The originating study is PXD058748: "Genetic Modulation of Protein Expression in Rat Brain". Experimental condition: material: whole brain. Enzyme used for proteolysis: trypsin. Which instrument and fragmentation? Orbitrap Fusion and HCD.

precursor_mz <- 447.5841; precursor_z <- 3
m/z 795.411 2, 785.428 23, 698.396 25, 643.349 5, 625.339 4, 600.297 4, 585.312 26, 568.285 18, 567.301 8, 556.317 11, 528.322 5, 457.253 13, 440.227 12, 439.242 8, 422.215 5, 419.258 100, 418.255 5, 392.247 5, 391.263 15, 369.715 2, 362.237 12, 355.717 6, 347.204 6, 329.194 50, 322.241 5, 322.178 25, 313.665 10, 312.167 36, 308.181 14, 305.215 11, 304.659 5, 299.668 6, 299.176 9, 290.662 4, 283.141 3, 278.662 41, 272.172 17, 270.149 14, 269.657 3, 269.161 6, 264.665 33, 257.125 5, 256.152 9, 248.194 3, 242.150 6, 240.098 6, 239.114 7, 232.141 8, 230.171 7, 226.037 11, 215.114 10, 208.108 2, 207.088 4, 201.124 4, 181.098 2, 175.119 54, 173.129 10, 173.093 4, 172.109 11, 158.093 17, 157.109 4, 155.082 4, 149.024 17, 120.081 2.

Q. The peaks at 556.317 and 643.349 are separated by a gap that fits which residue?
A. Subtraction gives 87.032, which matches the residue mass of serine (S) (87.032).

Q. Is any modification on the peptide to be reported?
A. Yes. The peptide carries the following: a TMTpro tag on the N-terminus.

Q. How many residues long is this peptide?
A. 9 amino acid residues.

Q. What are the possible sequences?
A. [+304.2071]-NHSLQQPGR
Match confidence: high
Other candidates: none close

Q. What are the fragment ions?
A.
* 175.119 = y1
* 232.141 = y2
* 329.194 = y3
* 457.253 = y4
* 585.312 = y5
* 698.396 = y6
* 785.428 = y7
* 419.258 = b1
* 556.317 = b2
* 278.662 = b2++
* 643.349 = b3
* 322.178 = b3++
* 157.109 = y1-H2O
* 158.093 = y1-NH3
* 215.114 = y2-NH3
* 312.167 = y3-NH3
* 439.242 = y4-H2O
* 440.227 = y4-NH3
* 568.285 = y5-NH3
* 269.657 = b2-H2O++
* 270.149 = b2-NH3++
* 625.339 = b3-H2O
* 313.665 = b3-NH3++
* 369.715 = b4-H2O++
* 391.263 = a1
* 528.322 = a2
* 155.082 = internal-PG
* 173.129 = internal-SL-CO
* 201.124 = internal-SL
* 242.150 = internal-LQ
* 257.125 = internal-QQ
* 283.141 = internal-QPG
* 305.215 = whole tag

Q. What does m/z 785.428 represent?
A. Ion: y7. m/z: 785.428. Corresponds to the last 7 residues (SLQQPGR), charge 1+.

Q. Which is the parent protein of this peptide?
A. Microtubule-associated protein, RP/EB family, member 2 (AABR07031491.2, A0ABK0L5I8), residues 10 to 18.

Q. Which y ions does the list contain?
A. y1, y2, y3, y4, y5, y6 and y7.

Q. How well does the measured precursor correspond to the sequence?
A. The expected m/z is 447.5833, making the error +1.7 ppm.